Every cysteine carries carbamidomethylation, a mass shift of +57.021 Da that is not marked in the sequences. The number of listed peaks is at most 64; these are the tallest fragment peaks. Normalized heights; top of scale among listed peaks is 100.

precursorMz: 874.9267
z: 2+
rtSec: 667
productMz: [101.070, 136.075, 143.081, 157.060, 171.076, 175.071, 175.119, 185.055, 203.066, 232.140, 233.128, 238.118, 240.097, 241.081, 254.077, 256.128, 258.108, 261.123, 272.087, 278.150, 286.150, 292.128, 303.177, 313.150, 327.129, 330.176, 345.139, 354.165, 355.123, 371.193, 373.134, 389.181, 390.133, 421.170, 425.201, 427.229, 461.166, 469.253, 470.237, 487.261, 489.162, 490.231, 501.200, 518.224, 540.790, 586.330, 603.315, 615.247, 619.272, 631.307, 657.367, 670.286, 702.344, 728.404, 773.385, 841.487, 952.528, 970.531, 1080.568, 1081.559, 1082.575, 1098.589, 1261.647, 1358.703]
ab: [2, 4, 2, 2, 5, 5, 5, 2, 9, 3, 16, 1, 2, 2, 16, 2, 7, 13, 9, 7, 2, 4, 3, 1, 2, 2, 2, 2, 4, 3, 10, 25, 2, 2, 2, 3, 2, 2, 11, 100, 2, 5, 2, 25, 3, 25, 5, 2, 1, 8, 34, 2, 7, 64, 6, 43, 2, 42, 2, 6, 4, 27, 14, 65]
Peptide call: DSSTPYQEIAAVPSAGR (0.99)
Mods: none
Elemental formula: C74H117N21O28
Monoisotopic mass: 1747.8377 Da
Precursor error: +0.7 ppm
Backbone bonds with an ion: 13 of 16
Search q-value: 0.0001
Order not fixed by the main ion series: D1-S2, S3-T4, P13-S14
Fragment ions: y5 = 487.261; y13 = 1358.703; y8 = 728.404; y9 = 841.487; y10 = 970.531; y7 = 657.367; y11 = 1098.589; internal-PYQE = 518.224; internal-PYQ = 389.181; y6 = 586.330; internal-PY-CO = 233.128; y12 = 1261.647; internal-PY = 261.123; y5-NH3 = 470.237; b4-H2O = 373.134; b3-H2O = 272.087; b2 = 203.066; internal-PYQEI = 631.307; internal-QE = 258.108; internal-PYQEIA = 702.344; y11-NH3 = 1081.559; a2 = 175.071; y1 = 175.119; internal-TPYQ = 490.231; Imm-Y = 136.075; internal-YQ = 292.128; y2 = 232.140; internal-QEI = 371.193; y11-H2O++ = 540.790; y3 = 303.177; y5-H2O = 469.253; internal-YQE = 421.170; y3-NH3 = 286.150; internal-AA = 143.081; y10-H2O = 952.528; b2-H2O = 185.055; Imm-Q = 101.070; internal-PSA = 256.128; internal-QE-H2O = 240.097; internal-PSAG = 313.150; internal-PSA-H2O = 238.118

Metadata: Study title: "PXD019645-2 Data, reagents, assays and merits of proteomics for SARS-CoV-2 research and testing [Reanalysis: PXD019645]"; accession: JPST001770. The protease here was trypsin. The spectra were recorded on Orbitrap Fusion Lumos.